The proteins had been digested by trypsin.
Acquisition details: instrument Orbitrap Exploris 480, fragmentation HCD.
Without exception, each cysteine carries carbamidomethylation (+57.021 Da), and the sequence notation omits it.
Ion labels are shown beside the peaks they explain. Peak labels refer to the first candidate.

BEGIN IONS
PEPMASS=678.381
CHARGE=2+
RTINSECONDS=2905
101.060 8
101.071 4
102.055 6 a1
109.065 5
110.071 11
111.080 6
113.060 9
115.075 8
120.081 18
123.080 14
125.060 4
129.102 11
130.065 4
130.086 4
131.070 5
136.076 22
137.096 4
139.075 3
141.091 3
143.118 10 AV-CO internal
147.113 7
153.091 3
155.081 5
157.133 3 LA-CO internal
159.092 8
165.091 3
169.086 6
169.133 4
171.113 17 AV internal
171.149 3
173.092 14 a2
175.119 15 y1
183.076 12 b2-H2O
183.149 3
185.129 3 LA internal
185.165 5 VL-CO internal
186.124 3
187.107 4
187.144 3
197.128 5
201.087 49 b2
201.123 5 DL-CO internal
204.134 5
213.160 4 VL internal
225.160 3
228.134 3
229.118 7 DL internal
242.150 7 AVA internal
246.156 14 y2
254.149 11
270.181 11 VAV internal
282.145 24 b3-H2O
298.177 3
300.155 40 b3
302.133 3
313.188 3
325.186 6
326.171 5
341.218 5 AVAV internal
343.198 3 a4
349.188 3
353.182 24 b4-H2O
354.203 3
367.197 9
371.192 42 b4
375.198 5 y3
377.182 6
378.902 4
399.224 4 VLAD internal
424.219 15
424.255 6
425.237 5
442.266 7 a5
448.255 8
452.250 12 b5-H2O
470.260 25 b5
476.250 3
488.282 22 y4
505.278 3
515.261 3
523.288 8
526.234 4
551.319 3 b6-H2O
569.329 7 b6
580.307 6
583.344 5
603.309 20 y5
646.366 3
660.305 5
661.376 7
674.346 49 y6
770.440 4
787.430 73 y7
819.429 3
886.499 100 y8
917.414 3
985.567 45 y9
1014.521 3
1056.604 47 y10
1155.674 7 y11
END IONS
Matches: {"EAVAVVLADLEAR": "99%"}
Modifications: none | Formula: C59H102N16O20 | Calculated monoisotopic mass: 1354.7456 Da | Bond coverage: 11 of 12